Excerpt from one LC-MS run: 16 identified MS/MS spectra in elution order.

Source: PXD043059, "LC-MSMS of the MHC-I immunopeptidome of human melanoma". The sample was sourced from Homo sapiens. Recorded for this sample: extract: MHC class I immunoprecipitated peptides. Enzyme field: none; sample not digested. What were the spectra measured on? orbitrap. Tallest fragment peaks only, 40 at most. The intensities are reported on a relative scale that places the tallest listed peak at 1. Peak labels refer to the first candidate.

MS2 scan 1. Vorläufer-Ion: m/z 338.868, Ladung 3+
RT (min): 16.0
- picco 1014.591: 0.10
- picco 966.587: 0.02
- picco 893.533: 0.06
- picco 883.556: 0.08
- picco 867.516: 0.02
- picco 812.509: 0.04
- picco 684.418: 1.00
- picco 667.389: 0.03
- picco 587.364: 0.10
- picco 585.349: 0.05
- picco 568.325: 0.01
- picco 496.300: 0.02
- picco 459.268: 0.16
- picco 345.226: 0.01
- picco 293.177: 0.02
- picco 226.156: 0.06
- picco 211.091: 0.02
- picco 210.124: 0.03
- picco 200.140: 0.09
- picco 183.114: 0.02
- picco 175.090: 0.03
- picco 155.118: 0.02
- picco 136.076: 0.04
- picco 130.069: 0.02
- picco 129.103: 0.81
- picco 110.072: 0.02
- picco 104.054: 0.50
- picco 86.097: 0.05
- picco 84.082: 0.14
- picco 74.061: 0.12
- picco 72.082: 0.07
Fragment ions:
y(3)+	345.23
y(4)+	459.27
y(5)+	587.36
y(6)+	684.42
y(7)+	812.51
y(8)+	883.56
y(6)-NH3+	667.39
a(2)+	175.09
p+	1014.59
internal AK	200.14
internal KP	226.16
internal PKNR	496.30
imm. V	72.08
imm. K-NH3	84.08
imm. M	104.05
Top hit: MAKPKNRAV
Reliability: 0.99
Modified residues: none; Bond coverage: 6 of 8; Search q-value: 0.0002; Neutral mass: 1013.582 Da

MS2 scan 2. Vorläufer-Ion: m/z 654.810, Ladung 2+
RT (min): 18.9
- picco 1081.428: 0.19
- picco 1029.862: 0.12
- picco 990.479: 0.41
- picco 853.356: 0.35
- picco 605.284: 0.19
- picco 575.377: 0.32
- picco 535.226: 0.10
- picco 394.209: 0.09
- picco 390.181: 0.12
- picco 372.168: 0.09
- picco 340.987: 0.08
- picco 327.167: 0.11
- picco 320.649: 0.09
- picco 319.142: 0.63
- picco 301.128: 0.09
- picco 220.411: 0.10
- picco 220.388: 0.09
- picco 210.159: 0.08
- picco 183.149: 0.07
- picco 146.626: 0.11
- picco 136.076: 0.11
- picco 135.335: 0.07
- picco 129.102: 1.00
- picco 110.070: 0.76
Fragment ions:
y(2)+	319.14
y(3)+	390.18
y(7)+	853.36
y(9)+	1081.43
b(9)+	990.48
y(2)-H2O+	301.13
y(3)-H2O+	372.17
b(2)-H2O+	210.16
internal PDNHA	535.23
imm. H	110.07
imm. Y	136.08
Top hit: KVNNPDNHAHY
Reliability: 0.90
Modified residues: none; Bond coverage: 4 of 10; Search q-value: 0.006; Neutral mass: 1307.605 Da

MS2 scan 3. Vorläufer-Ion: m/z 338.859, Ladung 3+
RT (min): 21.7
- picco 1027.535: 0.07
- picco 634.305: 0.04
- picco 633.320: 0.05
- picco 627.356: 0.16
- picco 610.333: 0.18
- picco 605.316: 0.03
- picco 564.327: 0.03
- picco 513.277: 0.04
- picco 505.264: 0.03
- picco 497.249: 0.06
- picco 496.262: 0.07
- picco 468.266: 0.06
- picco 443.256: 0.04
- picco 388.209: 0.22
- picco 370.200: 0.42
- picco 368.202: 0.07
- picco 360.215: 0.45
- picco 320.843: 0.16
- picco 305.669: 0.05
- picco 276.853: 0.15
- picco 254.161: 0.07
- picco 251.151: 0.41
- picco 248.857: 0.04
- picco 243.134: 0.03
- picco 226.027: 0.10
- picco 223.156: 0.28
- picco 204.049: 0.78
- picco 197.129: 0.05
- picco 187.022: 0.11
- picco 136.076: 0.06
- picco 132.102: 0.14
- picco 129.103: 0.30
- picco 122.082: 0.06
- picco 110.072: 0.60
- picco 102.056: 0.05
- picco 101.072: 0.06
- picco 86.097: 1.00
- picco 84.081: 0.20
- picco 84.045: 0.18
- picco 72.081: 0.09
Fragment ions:
y(1)+	132.10
y(5)+	627.36
b(2)+	251.15
b(3)+	388.21
b(4)++	243.13
y(4)-NH3+	513.28
y(5)-NH3+	610.33
y(5)-NH3++	305.67
b(3)-H2O+	370.20
a(2)+	223.16
a(3)+	360.22
internal PR	254.16
internal PRN	368.20
internal PRNQ	496.26
internal HPRN	505.26
imm. Q-NH3	84.05
imm. L/I	86.10
imm. Q	101.07
imm. H	110.07
Top hit: HLHPRNQL
Reliability: 0.95
Modified residues: none; Bond coverage: 4 of 7; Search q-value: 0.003; Neutral mass: 1013.555 Da

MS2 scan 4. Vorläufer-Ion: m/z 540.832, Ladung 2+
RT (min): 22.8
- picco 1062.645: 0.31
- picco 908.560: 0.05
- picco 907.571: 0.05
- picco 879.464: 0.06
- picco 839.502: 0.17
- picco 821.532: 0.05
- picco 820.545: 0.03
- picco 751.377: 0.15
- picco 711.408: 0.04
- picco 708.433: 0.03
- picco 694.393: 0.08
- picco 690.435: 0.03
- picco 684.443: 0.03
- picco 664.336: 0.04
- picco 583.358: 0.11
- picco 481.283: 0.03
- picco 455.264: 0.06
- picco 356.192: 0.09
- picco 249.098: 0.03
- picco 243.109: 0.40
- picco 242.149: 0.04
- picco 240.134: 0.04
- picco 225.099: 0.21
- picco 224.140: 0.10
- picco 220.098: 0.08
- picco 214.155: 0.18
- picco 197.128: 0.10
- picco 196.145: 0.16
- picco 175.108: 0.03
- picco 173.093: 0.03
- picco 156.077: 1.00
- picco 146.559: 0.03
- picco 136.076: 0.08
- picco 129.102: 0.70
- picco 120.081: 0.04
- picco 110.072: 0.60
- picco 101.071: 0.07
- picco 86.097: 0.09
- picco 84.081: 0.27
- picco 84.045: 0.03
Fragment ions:
y(1)+	156.08
y(2)+	243.11
y(3)+	356.19
y(4)+	455.26
y(5)+	583.36
y(6)+	711.41
y(7)+	839.50
b(2)+	242.15
y(2)-H2O+	225.10
y(6)-NH3+	694.39
b(2)-H2O+	224.14
b(4)-NH3+	481.28
b(6)-NH3+	708.43
b(7)-H2O+	820.55
b(7)-NH3+	821.53
b(8)-H2O+	907.57
b(8)-NH3+	908.56
a(1)+	101.07
a(2)+	214.16
imm. Q-NH3	84.05
imm. K-NH3	84.08
imm. L/I	86.10
imm. H	110.07
Top hit: QLKQKVLSH
Reliability: 0.99
Modified residues: none; Bond coverage: 7 of 8; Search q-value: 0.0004; Neutral mass: 1079.649 Da

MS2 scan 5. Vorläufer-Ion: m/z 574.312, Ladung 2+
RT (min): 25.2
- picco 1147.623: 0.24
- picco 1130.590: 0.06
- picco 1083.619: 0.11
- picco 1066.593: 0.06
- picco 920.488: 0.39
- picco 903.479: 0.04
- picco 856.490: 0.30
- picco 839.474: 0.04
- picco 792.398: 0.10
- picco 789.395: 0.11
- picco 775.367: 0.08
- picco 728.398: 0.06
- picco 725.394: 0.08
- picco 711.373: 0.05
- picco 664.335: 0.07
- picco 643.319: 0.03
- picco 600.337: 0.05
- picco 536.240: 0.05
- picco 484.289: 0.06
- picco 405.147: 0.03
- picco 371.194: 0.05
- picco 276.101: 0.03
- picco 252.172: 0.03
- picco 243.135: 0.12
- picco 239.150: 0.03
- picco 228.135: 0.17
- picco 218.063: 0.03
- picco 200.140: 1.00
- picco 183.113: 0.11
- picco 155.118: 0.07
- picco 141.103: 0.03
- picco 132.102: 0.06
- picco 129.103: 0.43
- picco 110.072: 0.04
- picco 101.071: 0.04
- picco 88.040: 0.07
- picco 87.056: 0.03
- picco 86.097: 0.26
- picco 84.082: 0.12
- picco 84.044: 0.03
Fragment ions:
y(1)+	132.10
y(4)+	536.24
y(5)+	664.34
y(6)+	792.40
y(7)+	920.49
b(2)+	228.14
b(4)+	484.29
y(2)-H2O+	243.14
y(3)-H2O+	371.19
y(5)-CH4SO+	600.34
y(6)-CH4SO+	728.40
y(6)-NH3+	775.37
y(7)-CH4SO+	856.49
a(1)+	87.06
a(2)+	200.14
p+	1147.62
internal M(ox)Q	276.10
internal M(ox)QE	405.15
imm. E-H2O	84.04
imm. K-NH3	84.08
imm. L/I	86.10
imm. Q	101.07
Top hit: NIKQKM(ox)QEL
Reliability: 0.99
Modified residues: oxidation on M6; Bond coverage: 5 of 8; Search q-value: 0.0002; Neutral mass: 1146.609 Da

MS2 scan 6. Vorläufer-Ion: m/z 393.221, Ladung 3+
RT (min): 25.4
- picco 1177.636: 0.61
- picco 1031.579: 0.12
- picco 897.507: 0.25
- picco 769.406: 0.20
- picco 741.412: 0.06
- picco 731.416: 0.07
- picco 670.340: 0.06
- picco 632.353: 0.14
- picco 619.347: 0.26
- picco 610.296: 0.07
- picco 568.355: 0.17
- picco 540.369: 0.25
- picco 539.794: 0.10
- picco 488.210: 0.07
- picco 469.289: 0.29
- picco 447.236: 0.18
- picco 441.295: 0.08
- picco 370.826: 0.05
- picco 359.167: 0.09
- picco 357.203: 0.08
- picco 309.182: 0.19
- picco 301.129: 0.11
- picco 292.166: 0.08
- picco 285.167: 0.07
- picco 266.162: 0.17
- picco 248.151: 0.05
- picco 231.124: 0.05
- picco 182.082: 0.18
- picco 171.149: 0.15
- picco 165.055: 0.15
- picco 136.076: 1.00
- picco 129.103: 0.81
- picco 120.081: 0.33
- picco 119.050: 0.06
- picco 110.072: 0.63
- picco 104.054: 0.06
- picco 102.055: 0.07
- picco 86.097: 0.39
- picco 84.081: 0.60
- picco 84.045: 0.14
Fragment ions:
y(1)+	182.08
y(3)+	447.24
y(4)+	610.30
y(8)++	539.79
b(4)+	469.29
b(5)+	568.36
b(6)+	731.42
y(2)-H2O+	292.17
b(6)-H2O++	357.20
a(2)+	171.15
a(4)+	441.30
imm. K-NH3	84.08
imm. H	110.07
imm. Y	136.08
Top hit: VVRNVYHKY
Reliability: 0.99
Modified residues: none; Bond coverage: 5 of 8; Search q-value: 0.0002; Neutral mass: 1176.641 Da

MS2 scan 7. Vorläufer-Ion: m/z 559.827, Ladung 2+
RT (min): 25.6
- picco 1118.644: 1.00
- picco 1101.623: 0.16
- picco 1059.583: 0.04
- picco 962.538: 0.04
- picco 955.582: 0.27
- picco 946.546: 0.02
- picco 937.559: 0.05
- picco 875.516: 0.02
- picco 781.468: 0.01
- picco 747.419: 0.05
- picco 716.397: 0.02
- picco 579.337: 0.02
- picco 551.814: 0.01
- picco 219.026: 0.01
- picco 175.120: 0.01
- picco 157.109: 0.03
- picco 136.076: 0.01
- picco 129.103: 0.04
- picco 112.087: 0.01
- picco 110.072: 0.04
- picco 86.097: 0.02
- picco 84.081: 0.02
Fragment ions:
y(6)+	747.42
y(7)+	875.52
y(8)+	962.54
b(7)+	781.47
b(8)+	937.56
b(5)-H2O+	579.34
p+	1118.64
imm. K-NH3	84.08
imm. L/I	86.10
imm. R-NH3	112.09
imm. Y	136.08
Top hit: RSKPQLARY
Reliability: 0.90
Modified residues: none; Bond coverage: 5 of 8; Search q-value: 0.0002; Neutral mass: 1117.639 Da

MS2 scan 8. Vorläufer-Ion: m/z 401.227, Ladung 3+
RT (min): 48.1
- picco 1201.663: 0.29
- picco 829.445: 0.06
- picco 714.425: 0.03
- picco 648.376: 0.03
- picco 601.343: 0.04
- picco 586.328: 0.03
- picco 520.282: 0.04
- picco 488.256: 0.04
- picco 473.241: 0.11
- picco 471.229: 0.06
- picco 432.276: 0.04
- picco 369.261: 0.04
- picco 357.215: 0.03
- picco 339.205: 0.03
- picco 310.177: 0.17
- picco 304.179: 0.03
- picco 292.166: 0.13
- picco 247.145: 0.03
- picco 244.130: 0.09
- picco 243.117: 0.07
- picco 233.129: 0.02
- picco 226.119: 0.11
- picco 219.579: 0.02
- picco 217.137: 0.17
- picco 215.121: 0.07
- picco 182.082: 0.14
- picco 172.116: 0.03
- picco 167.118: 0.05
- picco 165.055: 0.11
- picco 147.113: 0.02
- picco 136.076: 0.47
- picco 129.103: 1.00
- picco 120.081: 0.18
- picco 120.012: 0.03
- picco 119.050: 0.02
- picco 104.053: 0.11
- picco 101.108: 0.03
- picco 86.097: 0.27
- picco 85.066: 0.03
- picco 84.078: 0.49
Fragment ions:
y(1)+	182.08
y(2)+	310.18
y(3)+	473.24
y(4)+	586.33
y(5)+	714.43
y(6)+	829.45
b(4)+	488.26
y(2)-H2O+	292.17
b(2)-NH3+	243.12
b(4)-NH3+	471.23
a(1)+	101.11
p+	1201.66
internal IDK	357.22
internal DKLY	520.28
imm. L/I	86.10
imm. M	104.05
imm. Y	136.08
Top hit: KMIDKLYKY
Reliability: 0.99
Modified residues: none; Bond coverage: 6 of 8; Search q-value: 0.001; Neutral mass: 1200.659 Da

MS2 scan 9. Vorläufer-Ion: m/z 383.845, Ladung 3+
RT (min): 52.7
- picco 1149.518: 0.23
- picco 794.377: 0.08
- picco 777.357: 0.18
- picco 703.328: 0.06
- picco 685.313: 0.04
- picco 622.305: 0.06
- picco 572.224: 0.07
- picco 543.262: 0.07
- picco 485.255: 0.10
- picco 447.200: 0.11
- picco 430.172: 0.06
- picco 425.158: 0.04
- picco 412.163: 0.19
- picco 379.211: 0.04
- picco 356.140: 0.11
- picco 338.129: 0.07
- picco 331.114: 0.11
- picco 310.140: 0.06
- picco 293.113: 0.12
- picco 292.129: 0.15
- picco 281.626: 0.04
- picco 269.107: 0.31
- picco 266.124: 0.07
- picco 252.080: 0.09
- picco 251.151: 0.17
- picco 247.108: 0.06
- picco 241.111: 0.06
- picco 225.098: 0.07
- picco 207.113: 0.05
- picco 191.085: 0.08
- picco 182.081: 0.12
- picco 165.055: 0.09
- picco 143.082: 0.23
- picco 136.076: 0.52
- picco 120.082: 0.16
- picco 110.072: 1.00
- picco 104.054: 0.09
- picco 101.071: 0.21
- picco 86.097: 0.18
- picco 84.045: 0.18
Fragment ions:
y(1)+	182.08
y(2)+	310.14
y(3)+	447.20
y(6)+	794.38
b(3)+	356.14
b(6)+	703.33
y(2)-H2O+	292.13
y(2)-NH3+	293.11
y(3)-NH3+	430.17
y(4)-NH3+	543.26
y(6)-NH3+	777.36
b(3)-H2O+	338.13
b(4)-H2O+	425.16
b(5)-H2O+	572.22
b(6)-H2O+	685.31
a(2)+	191.09
p+	1149.52
internal HS	225.10
internal MH-CO	241.11
internal LH	251.15
internal HQ	266.12
internal MH	269.11
internal LHQ	379.21
internal HSFL	485.26
imm. Q-NH3	84.05
imm. L/I	86.10
imm. Q	101.07
imm. M	104.05
imm. H	110.07
imm. F	120.08
imm. Y	136.08
Top hit: SMHSFLHQY
Reliability: 0.99
Modified residues: none; Bond coverage: 4 of 8; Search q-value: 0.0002; Neutral mass: 1148.513 Da

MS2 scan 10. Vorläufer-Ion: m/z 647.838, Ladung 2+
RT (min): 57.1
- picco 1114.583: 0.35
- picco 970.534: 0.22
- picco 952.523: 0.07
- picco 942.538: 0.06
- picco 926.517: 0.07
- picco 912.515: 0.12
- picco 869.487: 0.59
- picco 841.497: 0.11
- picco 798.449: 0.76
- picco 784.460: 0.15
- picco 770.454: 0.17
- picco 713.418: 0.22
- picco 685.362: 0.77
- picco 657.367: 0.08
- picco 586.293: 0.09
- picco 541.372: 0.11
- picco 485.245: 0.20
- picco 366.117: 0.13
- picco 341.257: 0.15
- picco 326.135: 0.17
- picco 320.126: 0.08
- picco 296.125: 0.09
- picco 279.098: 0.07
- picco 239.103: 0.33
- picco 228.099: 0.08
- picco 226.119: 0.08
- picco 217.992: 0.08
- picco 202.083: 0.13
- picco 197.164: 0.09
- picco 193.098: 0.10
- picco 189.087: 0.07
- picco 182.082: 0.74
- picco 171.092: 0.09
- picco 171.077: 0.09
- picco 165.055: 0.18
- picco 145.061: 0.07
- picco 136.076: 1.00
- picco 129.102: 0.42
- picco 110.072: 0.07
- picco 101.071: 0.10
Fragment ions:
y(1)+	182.08
y(2)+	296.13
b(3)+	341.26
b(5)+	541.37
b(7)+	713.42
b(8)+	784.46
b(9)+	912.52
y(2)-NH3+	279.10
imm. Q	101.07
imm. Y	136.08
Top hit: KVISLGDAQSNY
Reliability: 0.99
Modified residues: none; Bond coverage: 7 of 11; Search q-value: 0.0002; Neutral mass: 1293.661 Da
Another precursor seems to contribute: RVNDTVLATSGY/2 at m/z 648.34, with y(2)+ 239.10, y(3)+ 326.14, b(4)+ 485.25, b(5)+ 586.29, b(6)+ 685.36, b(7)+ 798.45, b(8)+ 869.49, b(9)+ 970.53, b(11)+ 1114.58

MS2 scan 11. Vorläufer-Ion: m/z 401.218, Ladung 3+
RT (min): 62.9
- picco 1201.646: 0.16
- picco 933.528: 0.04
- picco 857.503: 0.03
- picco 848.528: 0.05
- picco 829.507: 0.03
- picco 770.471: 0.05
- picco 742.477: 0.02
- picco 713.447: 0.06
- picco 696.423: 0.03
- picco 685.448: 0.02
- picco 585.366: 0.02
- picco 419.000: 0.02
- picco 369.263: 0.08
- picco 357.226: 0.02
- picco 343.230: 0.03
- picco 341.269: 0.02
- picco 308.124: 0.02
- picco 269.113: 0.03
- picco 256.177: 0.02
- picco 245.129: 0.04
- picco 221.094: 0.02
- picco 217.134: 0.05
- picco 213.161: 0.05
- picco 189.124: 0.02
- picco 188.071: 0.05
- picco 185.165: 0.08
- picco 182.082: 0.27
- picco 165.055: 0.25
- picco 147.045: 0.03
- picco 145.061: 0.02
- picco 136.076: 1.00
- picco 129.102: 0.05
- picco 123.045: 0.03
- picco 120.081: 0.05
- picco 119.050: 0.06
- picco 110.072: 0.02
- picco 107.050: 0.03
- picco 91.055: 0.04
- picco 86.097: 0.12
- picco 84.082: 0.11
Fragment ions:
y(1)+	182.08
y(2)+	269.11
b(6)+	713.45
b(6)++	357.23
b(8)+	933.53
y(3)-H2O+	308.12
b(6)-NH3+	696.42
a(6)+	685.45
internal GS	145.06
internal PF-CO	217.13
internal YG	221.09
internal PF	245.13
imm. K-NH3	84.08
imm. L/I	86.10
imm. F	120.08
imm. Y	136.08
Top hit: KARIPFYGSY
Reliability: 0.90
Modified residues: none; Bond coverage: 3 of 9; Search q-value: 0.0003; Neutral mass: 1200.632 Da

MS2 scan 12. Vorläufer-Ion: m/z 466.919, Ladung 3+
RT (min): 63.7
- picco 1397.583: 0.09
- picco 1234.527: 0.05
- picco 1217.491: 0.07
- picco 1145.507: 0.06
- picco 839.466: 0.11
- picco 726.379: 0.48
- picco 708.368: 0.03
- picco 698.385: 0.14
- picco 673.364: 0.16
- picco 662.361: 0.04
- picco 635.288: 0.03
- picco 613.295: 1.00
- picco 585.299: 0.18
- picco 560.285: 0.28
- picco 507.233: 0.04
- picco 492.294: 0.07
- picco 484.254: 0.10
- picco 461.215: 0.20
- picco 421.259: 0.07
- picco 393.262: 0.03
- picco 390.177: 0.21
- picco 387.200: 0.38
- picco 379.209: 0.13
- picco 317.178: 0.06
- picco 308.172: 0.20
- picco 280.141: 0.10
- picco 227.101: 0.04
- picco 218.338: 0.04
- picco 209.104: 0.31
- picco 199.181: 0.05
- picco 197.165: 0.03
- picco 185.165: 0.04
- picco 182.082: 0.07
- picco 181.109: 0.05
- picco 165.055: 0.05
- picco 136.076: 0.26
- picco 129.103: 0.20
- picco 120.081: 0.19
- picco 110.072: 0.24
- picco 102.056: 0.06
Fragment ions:
y(1)+	182.08
y(3)+	390.18
y(4)+	461.22
y(5)+	560.29
y(6)+	673.36
b(3)+	387.20
b(4)+	484.25
b(5)+	613.30
b(6)+	726.38
b(7)+	839.47
b(6)-H2O+	708.37
a(5)+	585.30
a(6)+	698.39
internal AH-CO	181.11
internal AH	209.10
internal EP	227.10
internal AHA	280.14
internal VAH	308.17
internal VAHA	379.21
internal LVAH	421.26
imm. E	102.06
imm. H	110.07
imm. Y	136.08
Top hit: RTEPELLVAHAY
Reliability: 0.99
Modified residues: none; Bond coverage: 8 of 11; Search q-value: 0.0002; Neutral mass: 1397.735 Da

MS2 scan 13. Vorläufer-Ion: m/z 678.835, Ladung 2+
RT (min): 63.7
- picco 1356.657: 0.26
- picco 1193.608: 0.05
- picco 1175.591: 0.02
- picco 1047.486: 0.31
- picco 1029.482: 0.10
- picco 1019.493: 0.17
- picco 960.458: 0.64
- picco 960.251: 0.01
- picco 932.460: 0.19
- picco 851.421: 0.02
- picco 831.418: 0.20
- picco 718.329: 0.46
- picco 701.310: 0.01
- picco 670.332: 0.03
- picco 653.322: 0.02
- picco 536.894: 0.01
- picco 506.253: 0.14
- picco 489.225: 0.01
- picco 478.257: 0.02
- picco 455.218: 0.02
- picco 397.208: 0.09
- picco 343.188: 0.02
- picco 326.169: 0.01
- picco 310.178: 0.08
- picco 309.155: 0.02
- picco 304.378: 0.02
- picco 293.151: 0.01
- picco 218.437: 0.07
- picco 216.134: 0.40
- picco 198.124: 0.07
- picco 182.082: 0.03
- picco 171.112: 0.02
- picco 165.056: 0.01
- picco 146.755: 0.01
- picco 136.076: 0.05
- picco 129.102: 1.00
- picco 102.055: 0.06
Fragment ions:
y(1)+	182.08
y(2)+	310.18
y(3)+	397.21
y(7)+	851.42
b(2)+	343.19
b(3)+	506.25
b(5)+	718.33
b(6)+	831.42
b(7)+	960.46
b(8)+	1047.49
b(9)+	1175.59
y(2)-NH3+	293.15
b(3)-NH3+	489.23
b(5)-NH3+	701.31
b(8)-H2O+	1029.48
a(3)+	478.26
a(7)+	932.46
a(8)+	1019.49
p-NH3++	670.33
p+	1356.66
internal SK-H2O	198.12
internal SK	216.13
internal PDLE	455.22
imm. E	102.06
imm. Y	136.08
Top hit: RWYPDLESKY
Reliability: 0.99
Modified residues: none; Bond coverage: 7 of 9; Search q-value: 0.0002; Neutral mass: 1355.655 Da

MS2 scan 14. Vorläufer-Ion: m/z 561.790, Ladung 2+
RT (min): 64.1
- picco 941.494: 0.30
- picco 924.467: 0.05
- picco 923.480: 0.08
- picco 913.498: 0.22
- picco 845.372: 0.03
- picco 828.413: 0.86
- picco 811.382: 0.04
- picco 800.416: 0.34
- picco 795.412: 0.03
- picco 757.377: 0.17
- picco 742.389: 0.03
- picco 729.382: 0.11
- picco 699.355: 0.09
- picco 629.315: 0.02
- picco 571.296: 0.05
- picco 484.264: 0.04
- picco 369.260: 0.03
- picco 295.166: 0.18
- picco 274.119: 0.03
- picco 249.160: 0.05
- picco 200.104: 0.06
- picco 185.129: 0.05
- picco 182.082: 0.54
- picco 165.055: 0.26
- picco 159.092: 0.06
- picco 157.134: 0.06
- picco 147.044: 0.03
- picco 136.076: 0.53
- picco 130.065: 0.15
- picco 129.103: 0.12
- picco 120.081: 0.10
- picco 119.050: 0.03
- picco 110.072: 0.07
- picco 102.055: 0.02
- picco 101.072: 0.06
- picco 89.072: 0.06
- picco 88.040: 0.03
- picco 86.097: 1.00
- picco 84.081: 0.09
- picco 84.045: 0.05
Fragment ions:
y(1)+	182.08
y(2)+	295.17
y(6)+	795.41
y(7)+	923.48
b(2)+	200.10
b(4)+	484.26
b(5)+	571.30
b(6)+	757.38
b(7)+	828.41
b(8)+	941.49
b(7)-NH3+	811.38
b(8)-NH3+	924.47
a(6)+	729.38
a(7)+	800.42
a(8)+	913.50
internal AL-CO	157.13
internal AL	185.13
internal SW	274.12
imm. Q-NH3	84.05
imm. L/I	86.10
imm. Q	101.07
imm. Y	136.08
imm. W	159.09
Top hit: AQQRSWALY
Reliability: 0.99
Modified residues: none; Bond coverage: 7 of 8; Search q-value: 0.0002; Neutral mass: 1121.565 Da

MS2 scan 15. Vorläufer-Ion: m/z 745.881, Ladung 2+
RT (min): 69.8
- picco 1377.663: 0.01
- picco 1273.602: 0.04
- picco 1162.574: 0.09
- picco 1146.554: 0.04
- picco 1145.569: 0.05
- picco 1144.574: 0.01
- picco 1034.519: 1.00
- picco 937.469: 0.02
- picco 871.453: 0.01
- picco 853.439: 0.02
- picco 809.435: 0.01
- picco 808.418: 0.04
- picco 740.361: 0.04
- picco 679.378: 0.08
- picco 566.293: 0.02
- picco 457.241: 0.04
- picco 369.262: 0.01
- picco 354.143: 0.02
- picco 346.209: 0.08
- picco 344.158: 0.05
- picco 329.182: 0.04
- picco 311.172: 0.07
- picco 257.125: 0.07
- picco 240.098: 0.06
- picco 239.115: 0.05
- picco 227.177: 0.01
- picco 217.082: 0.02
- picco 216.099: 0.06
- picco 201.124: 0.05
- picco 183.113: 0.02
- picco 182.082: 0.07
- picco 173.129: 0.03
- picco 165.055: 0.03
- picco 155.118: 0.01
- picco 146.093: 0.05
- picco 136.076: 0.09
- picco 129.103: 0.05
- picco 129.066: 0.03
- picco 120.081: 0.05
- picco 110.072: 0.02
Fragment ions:
y(1)+	182.08
y(4)+	566.29
y(5)+	679.38
y(6)+	808.42
y(7)+	937.47
y(8)+	1034.52
y(9)+	1162.57
y(11)+	1377.66
b(2)+	201.12
b(3)+	329.18
b(4)+	457.24
y(9)-H2O+	1144.57
y(10)-NH3+	1273.60
b(2)-H2O+	183.11
b(3)-H2O+	311.17
a(2)+	173.13
internal SQ	216.10
internal QQ	257.13
internal SQQ	344.16
internal PEELRD	740.36
imm. Y	136.08
Top hit: LSQQPEELRDLY
Reliability: 0.99
Modified residues: none; Bond coverage: 9 of 11; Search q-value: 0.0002; Neutral mass: 1489.747 Da

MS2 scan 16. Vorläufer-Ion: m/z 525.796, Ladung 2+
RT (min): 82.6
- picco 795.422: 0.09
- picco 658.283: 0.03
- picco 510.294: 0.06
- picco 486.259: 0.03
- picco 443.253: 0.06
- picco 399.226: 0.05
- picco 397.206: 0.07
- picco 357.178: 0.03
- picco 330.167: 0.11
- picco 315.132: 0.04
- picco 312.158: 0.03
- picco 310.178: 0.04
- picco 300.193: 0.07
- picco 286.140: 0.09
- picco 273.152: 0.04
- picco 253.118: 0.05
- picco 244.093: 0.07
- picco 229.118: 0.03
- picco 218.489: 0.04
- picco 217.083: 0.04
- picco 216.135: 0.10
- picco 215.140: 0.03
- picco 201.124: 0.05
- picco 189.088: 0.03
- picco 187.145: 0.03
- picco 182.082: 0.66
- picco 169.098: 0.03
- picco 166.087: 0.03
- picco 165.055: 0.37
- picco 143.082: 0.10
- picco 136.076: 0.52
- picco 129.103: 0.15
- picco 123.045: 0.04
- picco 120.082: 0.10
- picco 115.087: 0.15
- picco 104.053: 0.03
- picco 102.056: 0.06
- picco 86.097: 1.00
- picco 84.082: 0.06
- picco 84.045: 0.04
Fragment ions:
y(1)+	182.08
y(2)+	310.18
y(3)+	397.21
y(4)+	510.29
y(7)+	795.42
b(2)+	143.08
a(2)+	115.09
internal LS	201.12
internal SK	216.14
internal DI	229.12
internal LGD	286.14
internal ALGD	357.18
internal LGDI	399.23
imm. K-NH3	84.08
imm. L/I	86.10
imm. Y	136.08
Top hit: AALGDILSKY
Reliability: 0.99
Modified residues: none; Bond coverage: 6 of 9; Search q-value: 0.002; Neutral mass: 1049.577 Da